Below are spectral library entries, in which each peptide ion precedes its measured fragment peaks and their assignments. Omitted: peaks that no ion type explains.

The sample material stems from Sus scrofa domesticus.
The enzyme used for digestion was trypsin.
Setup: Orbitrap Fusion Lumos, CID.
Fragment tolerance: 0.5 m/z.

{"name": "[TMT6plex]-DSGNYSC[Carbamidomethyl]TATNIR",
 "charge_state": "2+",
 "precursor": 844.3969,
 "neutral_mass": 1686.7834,
 "mz": [345.11, 503.29, 574.35, 603.18, 675.22, 738.24, 766.29, 853.27, 922.30, 1013.34, 1085.43, 1114.38, 1185.53, 1199.58, 1256.58, 1286.50, 1343.50, 1344.31, 1400.47, 1513.56],
 "height": [29, 15, 11, 23, 11, 20, 31, 14, 37, 20, 20, 16, 25, 13, 30, 18, 100, 11, 32, 31],
 "label": ["b1", "y4", "y5", "b4", "y6", "a5", "b5", "b6", "y8", "b7", "y9", "b8", "b9", "y10", "y11", "b10", "y12", "y12 M+1", "b11", "b12"]}
Match confidence: confident, 99%

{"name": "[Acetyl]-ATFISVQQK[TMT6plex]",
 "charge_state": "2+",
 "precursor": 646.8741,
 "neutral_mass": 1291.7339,
 "mz": [344.06, 362.06, 376.18, 377.13, 447.21, 475.15, 504.26, 539.65, 544.18, 545.16, 562.16, 590.27, 615.29, 632.44, 637.85, 661.22, 731.46, 789.27, 801.36, 818.46, 917.38, 931.51],
 "height": [12, 38, 67, 5, 5, 82, 56, 7, 70, 6, 19, 15, 14, 100, 51, 37, 20, 8, 12, 86, 27, 11],
 "label": ["b3-H2O", "b3", "y1", "y1 M+1", "a4", "b4", "y2", "y7²⁺", "b5-H2O", "b5-H2O M+1", "b5", "y8²⁺", "y3-NH3", "y3", "parent-H2O²⁺", "b6", "y4", "b7", "y5-NH3", "y5", "b8", "y6"]}
Match confidence: confident, 99%

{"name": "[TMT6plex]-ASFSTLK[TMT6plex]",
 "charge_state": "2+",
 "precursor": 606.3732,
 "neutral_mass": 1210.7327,
 "mz": [273.22, 301.24, 360.17, 376.16, 388.16, 489.30, 507.25, 517.23, 535.12, 590.19, 594.26, 597.31, 622.21, 677.39, 818.38, 824.39, 836.34, 837.34, 911.40, 912.31],
 "height": [21, 32, 10, 70, 27, 31, 14, 11, 31, 40, 10, 100, 26, 56, 16, 46, 56, 10, 98, 11],
 "label": ["a1", "b1", "a2", "y1", "b2", "y2", "a3", "b3-H2O", "b3", "y3", "a4", "parent-H2O²⁺", "b4", "y4", "b6-H2O", "y5", "b6", "b6 M+1", "y6", "y6 M+1"]}
Match confidence: confident, 99%

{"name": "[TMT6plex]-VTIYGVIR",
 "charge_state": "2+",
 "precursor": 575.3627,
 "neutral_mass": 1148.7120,
 "mz": [175.08, 271.07, 301.26, 329.22, 543.23, 566.26, 607.13, 706.35, 720.26, 763.37, 821.37, 862.44, 975.52],
 "height": [11, 12, 17, 28, 21, 62, 18, 18, 14, 39, 100, 80, 59],
 "label": ["y1", "y2-NH3", "a1", "b1", "b3", "parent-H2O²⁺", "y5", "b4", "y6", "b5", "y7", "b6", "b7"]}
Match confidence: confident, 99%